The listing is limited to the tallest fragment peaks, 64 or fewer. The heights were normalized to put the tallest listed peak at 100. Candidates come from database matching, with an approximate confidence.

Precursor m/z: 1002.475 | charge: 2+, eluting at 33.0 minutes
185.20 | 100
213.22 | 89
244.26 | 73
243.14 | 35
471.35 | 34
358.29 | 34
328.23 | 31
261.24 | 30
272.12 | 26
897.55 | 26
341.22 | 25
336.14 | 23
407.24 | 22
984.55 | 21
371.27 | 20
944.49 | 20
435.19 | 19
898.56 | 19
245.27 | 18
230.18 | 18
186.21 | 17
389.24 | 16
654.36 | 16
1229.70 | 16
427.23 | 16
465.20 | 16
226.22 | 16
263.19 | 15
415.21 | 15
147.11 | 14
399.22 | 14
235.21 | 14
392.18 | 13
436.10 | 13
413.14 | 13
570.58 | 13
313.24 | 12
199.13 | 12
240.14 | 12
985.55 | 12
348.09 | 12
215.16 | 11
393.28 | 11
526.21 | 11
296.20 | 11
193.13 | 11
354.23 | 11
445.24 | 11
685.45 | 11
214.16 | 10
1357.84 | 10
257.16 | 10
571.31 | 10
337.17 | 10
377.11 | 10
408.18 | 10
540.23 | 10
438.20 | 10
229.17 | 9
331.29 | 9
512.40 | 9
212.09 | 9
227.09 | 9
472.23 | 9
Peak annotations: y1 +K (147.11), y2 +P (244.26), y3 +N (358.29), y4 +L (471.35), y6 +DV (685.45), y8 +PD (897.55), y9 +S (984.55), b2 +VI (213.22), b4 +VD (427.23), y2-H2O (226.22), y3-NH3 (341.22), a2 (185.20), a4 (399.22), y4+i (472.23), y8+i (898.56), y9+i (985.55)
Peptide matches:
1. VIVDGYEDESPDDVLNPK (0.99)
Monoisotopic mass: 2002.9371 Da | Intensity explained: 42% | Bond coverage: 9 of 17 | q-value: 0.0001 | Measured neutral mass: 2002.935 Da

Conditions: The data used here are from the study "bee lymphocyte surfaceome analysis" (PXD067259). Derived from Apis mellifera. Sample details: material: hemocytes; extract: cell-surface tryptic shaving peptides. Digested with trypsin. The instrument in this experiment was Orbitrap Exploris 240; ions were fragmented by HCD. Fragment masses are of low resolution, good to about 0.5 m/z.